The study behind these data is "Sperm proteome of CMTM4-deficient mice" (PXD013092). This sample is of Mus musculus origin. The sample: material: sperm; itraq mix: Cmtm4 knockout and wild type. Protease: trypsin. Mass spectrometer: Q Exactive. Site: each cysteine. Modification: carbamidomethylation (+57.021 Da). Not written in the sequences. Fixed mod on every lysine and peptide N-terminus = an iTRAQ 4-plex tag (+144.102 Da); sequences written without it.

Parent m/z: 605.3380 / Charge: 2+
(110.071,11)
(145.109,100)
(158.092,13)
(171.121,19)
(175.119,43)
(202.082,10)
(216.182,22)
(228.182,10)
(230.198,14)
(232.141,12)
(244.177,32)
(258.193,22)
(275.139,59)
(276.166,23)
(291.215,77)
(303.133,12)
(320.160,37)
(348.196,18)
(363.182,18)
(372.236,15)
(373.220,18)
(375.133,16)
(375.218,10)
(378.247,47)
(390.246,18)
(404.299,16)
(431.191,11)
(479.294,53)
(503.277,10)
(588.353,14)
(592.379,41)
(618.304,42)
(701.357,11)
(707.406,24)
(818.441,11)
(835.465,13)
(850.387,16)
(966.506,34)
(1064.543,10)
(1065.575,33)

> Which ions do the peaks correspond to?
291.215 (y1 +K), 378.247 (y2 +S), 479.294 (y3 +T), 592.379 (y4 +I), 707.406 (y5 +D), 835.465 (y6 +Q), 966.506 (y7 +M), 244.177 (b1 +V), 375.218 (b2 +M), 503.277 (b3 +Q), 618.304 (b4 +D), 818.441 (y6-NH3), 216.182 (a1), 375.133 (int MQD), 145.109 (tag ion)

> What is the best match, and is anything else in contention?
VMQDITSK
Certainty: very high

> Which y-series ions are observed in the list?
y1, y2, y3, y4, y5, y6 and y7.